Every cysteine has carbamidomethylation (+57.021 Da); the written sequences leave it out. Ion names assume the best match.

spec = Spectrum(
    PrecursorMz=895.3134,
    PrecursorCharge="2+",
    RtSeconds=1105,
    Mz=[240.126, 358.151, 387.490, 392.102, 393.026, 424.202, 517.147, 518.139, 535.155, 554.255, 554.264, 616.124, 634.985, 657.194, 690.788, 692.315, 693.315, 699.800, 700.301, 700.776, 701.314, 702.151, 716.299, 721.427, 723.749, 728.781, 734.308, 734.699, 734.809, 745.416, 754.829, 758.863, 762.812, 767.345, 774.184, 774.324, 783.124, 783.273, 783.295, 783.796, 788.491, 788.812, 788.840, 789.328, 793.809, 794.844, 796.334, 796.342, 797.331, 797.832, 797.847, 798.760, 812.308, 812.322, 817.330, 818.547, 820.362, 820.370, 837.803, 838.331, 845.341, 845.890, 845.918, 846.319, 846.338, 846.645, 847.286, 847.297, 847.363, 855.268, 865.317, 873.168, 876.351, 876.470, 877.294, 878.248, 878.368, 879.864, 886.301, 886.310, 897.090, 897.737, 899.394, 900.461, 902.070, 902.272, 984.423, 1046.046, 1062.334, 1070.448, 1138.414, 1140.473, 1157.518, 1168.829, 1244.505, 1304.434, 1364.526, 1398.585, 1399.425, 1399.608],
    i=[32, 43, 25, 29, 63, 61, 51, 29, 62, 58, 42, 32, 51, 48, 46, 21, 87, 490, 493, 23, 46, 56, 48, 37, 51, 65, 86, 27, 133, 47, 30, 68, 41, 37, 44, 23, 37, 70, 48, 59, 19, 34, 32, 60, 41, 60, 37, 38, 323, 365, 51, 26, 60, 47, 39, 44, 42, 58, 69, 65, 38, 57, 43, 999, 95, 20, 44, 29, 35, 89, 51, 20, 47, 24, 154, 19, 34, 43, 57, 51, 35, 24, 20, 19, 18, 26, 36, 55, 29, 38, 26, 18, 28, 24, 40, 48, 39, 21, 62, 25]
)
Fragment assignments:
m/z 554.255: y4
m/z 820.362: y6 +EH
m/z 1070.448: y8 +SY
m/z 1244.505: y10 +SS
m/z 1398.585: y12 +PG
m/z 699.800: y12^2+
m/z 783.295: y13^2+ +S[Phospho]
m/z 1399.425: b12
m/z 1140.473: y9-NH3
m/z 690.788: y12-H2O^2+
m/z 734.308: y13-H3PO4^2+
m/z 762.812: y14-H3PO4^2+
m/z 535.155: b6-H3PO4
m/z 702.151: b7-H2O
m/z 846.319: precursor-H3PO4^2+
m/z 886.301: precursor-H2O^2+
m/z 700.301: y12^2+ 13C
m/z 734.809: y13-H3PO4^2+ 13C
m/z 783.796: y13^2+ 13C
Candidate sequences:
#1 S[Phospho]GS[Phospho]PGSSSYEHYESR	99%
Chemical formula: C67H98N20O34P2; Precursor error: +5.2 ppm; Bond coverage: 7 of 14; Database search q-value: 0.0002; Protein: PHD and RING finger domain-containing protein 1 (PHRF1, Q9P1Y6); Residues: 1093-1107; Organism: Homo sapiens

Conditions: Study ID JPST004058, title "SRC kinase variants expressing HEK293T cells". Source organism: Homo sapiens. Recorded for this sample: strain: HEK293T; material: cell lysate; extract: TiO2 phosphopeptide enrichment. Proteins were subjected to digestion with trypsin.